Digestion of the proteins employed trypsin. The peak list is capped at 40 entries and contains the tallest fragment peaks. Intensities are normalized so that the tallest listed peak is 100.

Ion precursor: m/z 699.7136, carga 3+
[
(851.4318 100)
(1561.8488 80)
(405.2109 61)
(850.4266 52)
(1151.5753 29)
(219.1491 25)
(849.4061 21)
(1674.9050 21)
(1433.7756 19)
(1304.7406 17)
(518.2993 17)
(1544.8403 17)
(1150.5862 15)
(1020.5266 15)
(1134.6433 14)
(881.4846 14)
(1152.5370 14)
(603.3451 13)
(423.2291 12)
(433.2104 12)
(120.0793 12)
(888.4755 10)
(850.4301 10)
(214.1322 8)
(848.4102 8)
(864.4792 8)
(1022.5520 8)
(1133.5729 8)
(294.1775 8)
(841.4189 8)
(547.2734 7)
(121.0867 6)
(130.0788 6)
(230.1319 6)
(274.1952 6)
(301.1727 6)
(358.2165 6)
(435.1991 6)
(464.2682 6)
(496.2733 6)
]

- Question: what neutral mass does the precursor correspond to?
  Take the m/z, subtract 1.00728, multiply what remains by 3, and you get 2096.119 Da.

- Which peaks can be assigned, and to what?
  274.1952 y2, 881.4846 y8, 1134.6433 y10, 603.3451 y11(2+), 1304.7406 y12, 1433.7756 y13, 1561.8488 y14, 1674.9050 y15, 888.4755 y16(2+), 423.2291 b4, 864.4792 y8-NH3, 1020.5266 y9-NH3, 1544.8403 y14-NH3, 405.2109 b4-H2O, 518.2993 b5-H2O, 294.1775 a3

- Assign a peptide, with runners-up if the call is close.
  (pyro)-QPLTIQEVAPRPVGPQEVR
P(correct): 99%

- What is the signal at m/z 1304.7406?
  At m/z 1304.7406: y12, corresponding to the last 12 residues (VAPRPVGPQEVR), charge 1+.

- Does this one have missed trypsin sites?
  None present.